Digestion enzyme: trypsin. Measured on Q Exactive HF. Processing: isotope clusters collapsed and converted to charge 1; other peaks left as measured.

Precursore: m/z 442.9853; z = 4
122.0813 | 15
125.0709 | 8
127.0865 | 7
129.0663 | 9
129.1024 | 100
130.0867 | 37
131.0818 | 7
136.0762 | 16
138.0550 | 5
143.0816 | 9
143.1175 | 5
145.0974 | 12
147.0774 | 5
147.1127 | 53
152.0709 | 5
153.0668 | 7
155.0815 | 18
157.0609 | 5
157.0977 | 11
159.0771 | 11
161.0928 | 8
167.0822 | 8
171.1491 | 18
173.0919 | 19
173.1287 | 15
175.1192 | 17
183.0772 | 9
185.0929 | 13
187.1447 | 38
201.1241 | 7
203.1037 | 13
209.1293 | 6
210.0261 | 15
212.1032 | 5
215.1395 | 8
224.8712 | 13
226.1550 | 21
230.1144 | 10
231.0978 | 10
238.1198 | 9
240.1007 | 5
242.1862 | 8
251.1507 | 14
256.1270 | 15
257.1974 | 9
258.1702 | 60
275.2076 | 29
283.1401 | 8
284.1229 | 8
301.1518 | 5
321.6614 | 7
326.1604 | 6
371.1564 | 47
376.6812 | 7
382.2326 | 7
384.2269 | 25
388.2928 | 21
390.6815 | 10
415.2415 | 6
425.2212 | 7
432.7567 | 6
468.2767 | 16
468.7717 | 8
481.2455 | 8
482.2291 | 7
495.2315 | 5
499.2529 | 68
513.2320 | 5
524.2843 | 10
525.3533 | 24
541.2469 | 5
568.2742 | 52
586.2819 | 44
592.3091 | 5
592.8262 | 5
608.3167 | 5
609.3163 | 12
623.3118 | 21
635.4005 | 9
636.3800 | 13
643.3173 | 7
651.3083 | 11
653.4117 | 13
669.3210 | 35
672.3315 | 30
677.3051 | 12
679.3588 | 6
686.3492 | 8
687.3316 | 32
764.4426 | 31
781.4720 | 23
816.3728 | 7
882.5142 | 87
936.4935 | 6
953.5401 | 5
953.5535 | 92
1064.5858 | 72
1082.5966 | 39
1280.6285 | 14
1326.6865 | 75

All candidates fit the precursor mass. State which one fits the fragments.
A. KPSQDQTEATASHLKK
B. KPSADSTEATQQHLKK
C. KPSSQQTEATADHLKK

(B)

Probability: 0.99
Ion assignments: y1-H2O = 129.1024, y1-NH3 = 130.0867, SA-CO internal = 131.0818, AT-CO internal = 145.0974, y1 = 147.1127, AT-H2O internal = 155.0815, b3(2+) = 157.0977, SA internal = 159.0771, PS-H2O internal = 167.0822, AT internal = 173.0919, PS internal = 185.0929, TE-CO internal = 203.1037, b2-NH3 = 209.1293, TQ-H2O internal = 212.1032, b2 = 226.1550, TQ internal = 230.1144, TE internal = 231.0978, PSA-H2O internal = 238.1198, LK internal = 242.1862, HL internal = 251.1507, PSA internal = 256.1270, y2-H2O = 257.1974, y2 = 275.2076, ATQ-H2O internal = 283.1401, ATQ internal = 301.1518, PSAD internal = 371.1564, b4 = 384.2269, y3 = 388.2928, y7-H2O(2+) = 432.7567, y8-H2O(2+) = 468.2767, y8-NH3(2+) = 468.7717, b5-H2O = 481.2455, b5-NH3 = 482.2291, TQQH internal = 495.2315, b5 = 499.2529, y4 = 525.3533, b6-H2O = 568.2742, b6 = 586.2819, y5-NH3 = 636.3800, y5 = 653.4117, b7-H2O = 669.3210, b7 = 687.3316, y6-NH3 = 764.4426, y6 = 781.4720, b8 = 816.3728, y7 = 882.5142, y8 = 953.5535, y9-H2O = 1064.5858, y9 = 1082.5966